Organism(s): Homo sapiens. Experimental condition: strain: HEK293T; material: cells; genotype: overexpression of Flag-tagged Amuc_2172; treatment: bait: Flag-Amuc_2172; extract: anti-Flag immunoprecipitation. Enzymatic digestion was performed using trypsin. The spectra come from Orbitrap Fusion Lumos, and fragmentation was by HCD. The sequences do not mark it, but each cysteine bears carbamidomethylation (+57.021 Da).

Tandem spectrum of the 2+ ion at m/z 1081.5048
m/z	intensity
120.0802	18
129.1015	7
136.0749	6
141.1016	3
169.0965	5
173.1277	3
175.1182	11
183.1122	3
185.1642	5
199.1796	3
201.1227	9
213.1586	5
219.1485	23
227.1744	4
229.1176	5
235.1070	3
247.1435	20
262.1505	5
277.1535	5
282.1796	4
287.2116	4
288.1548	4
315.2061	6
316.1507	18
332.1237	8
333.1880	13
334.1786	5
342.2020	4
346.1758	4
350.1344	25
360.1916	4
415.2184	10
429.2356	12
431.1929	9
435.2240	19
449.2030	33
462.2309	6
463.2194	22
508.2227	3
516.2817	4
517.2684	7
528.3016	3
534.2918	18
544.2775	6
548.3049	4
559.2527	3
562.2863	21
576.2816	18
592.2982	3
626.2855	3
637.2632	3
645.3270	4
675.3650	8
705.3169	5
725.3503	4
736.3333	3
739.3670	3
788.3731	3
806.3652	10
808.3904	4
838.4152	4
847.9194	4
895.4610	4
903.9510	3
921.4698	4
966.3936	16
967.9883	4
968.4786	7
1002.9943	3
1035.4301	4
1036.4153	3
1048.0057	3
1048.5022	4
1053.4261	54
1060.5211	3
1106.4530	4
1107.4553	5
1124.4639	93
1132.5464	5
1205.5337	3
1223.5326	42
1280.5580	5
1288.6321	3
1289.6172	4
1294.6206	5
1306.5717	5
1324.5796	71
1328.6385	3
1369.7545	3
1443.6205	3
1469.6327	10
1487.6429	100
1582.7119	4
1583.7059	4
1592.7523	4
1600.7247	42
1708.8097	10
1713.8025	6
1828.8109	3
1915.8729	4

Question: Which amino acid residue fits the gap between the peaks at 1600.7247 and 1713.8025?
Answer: That is a gap of 113.0778, so it matches leucine or isoleucine (L/I) (residue mass 113.0841).

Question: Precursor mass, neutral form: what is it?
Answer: By the relation M = (m/z − 1.00728) × 2, M is 2160.995 Da.

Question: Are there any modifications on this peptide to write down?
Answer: No reportable modification.

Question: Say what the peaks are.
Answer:
  175.12 y1 +R
  262.15 y2 +S
  333.19 y3 +A
  462.23 y4 +E
  705.32 y6 +EN
  806.37 y7 +T
  966.39 y8 +C
  1053.43 y9 +S
  1124.46 y10 +A
  1223.53 y11 +V
  1324.58 y12 +T
  1487.64 y13 +Y
  1600.72 y14 +I
  1713.80 y15 +I
  1915.87 y17 +SD
  247.14 b2 +VF
  334.18 b3 +S
  449.20 b4 +D
  562.29 b5 +I
  675.37 b6 +I
  559.25 y5-NH3
  1106.45 y10-H2O
  1306.57 y12-H2O
  1469.63 y13-H2O
  1582.71 y14-H2O
  1583.71 y14-NH3
  431.19 b4-H2O
  544.28 b5-H2O
  921.47 b8-H2O
  219.15 a2
  534.29 a5
  173.13 internal-TV-CO
  183.11 internal-TV-H2O
  199.18 internal-II-CO
  201.12 internal-TV
  227.17 internal-II
  229.12 internal-DI
  235.11 internal-FS
  277.15 internal-IY
  316.15 internal-SDI
  332.12 internal-FSD-H2O
  342.20 internal-DII
  350.13 internal-FSD
  429.24 internal-SDII
  435.22 internal-YTVA
  463.22 internal-FSDI
  120.08 imm F
  136.07 imm Y
  1107.46 y10-H2O isotope

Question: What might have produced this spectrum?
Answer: VFSDIIYTVASCTENEASR (very strong, 99%)